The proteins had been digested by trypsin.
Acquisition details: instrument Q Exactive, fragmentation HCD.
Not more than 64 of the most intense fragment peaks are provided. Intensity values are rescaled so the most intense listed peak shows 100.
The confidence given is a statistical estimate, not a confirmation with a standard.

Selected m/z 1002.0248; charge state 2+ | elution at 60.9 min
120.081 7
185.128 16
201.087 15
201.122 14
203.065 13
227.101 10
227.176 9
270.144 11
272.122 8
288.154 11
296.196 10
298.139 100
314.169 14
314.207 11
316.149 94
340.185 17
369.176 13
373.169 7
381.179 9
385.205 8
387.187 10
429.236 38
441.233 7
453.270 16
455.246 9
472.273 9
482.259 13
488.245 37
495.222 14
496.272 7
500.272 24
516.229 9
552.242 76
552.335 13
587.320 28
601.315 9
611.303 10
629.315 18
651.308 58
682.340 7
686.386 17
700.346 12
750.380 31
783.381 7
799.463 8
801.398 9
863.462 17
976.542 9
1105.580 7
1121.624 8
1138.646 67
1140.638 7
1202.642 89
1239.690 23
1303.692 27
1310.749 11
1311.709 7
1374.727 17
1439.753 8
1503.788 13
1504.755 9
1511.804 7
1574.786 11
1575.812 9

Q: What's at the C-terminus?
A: K (lysine).

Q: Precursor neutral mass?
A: 2002.035 Da, found by subtracting 1.00728 from the m/z and multiplying the difference by 2.

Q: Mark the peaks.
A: b3-H2O at 298.139, b3 at 316.149, y11 at 1202.642, y5 at 552.242, y11-CH4SO at 1138.646, y6 at 651.308, b4 at 429.236, y5-CH4SO at 488.245, y7 at 750.380, y12 at 1303.692, b5 at 500.272, y12-CH4SO at 1239.690, b6 at 629.315, y8 at 863.462, y13 at 1374.727, internal-PEL at 340.185, y7-CH4SO at 686.386, internal-LA at 185.128, internal-PELL at 453.270, internal-AE at 201.087, internal-LAE at 314.169, y4 at 495.222, internal-SL at 201.122, internal-PELLV at 552.335, b5-H2O at 482.259, b2 at 203.065, y14 at 1503.788, b7 at 700.346, a3 at 288.154, internal-SLL at 314.207, internal-ATP at 270.144, y15 at 1574.786, b6-H2O at 611.303, internal-PE at 227.101, internal-SLL-H2O at 296.196, y3 at 381.179, a6 at 601.315, b8 at 801.398, y9 at 976.542, internal-LL at 227.176, a5 at 472.273, internal-AEA at 272.122, internal-LAEA at 385.205, y8-CH4SO at 799.463, internal-AEAT at 373.169, b7-H2O at 682.340, b8-H2O at 783.381, internal-TPEL at 441.233, y10 at 1105.580

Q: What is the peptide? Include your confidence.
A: DSLLAEATPELLVVGNM[Oxidation]SK
Certainty: confident, 99%